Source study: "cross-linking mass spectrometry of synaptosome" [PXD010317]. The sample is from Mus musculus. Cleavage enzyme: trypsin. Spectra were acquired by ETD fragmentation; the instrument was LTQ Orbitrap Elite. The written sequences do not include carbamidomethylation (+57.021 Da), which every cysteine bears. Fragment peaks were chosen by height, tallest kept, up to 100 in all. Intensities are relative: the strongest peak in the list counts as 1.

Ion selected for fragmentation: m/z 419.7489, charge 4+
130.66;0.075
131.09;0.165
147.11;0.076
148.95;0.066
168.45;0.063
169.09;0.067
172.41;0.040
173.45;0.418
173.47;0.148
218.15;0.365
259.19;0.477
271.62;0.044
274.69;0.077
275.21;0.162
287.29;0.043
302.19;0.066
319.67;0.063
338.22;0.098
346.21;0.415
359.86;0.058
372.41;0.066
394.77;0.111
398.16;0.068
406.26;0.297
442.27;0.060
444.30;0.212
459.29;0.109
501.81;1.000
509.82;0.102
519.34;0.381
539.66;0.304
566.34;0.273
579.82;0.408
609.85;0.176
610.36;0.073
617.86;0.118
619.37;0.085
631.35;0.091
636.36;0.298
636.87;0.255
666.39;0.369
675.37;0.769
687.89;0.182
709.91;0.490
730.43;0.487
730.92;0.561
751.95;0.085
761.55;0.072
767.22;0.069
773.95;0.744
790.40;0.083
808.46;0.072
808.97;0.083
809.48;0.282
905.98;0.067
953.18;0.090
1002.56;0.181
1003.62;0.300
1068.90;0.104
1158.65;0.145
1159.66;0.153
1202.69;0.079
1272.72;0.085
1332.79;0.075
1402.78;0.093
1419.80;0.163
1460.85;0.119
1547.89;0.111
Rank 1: LSQISEDVIRLFKK
Confidence: secure
Mods: none
Chemical formula: C76H130N20O22
Precursor mass error: -0.2 ppm
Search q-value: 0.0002
Source protein: SLIT-ROBO Rho GTPase-activating protein 3 (Srgap3, Q812A2)
Residues: 128-141
Precursor neutral mass: 1674.966 Da
Residues the ladder does not order: L1-S2
Fragment annotation: 147.11 -> y1, 275.21 -> y2, 131.09 -> z1, 259.19 -> z2, 406.26 -> z3, 519.34 -> z4, 338.22 -> z5^2, 394.77 -> z6^2, 444.30 -> z7^2, 501.81 -> z8^2, 566.34 -> z9^2, 609.85 -> z10^2, 666.39 -> z11^2, 730.43 -> z12^2, 218.15 -> c2, 346.21 -> c3, 459.29 -> c4, 675.37 -> c6, 790.40 -> c7, 1002.56 -> c9, 1158.65 -> c10, 579.82 -> c10^2, 636.36 -> c11^2, 709.91 -> c12^2, 773.95 -> c13^2, 1332.79 -> z11+H, 1460.85 -> z12+H, 730.92 -> z12^2 iso1, 1159.66 -> c10 iso1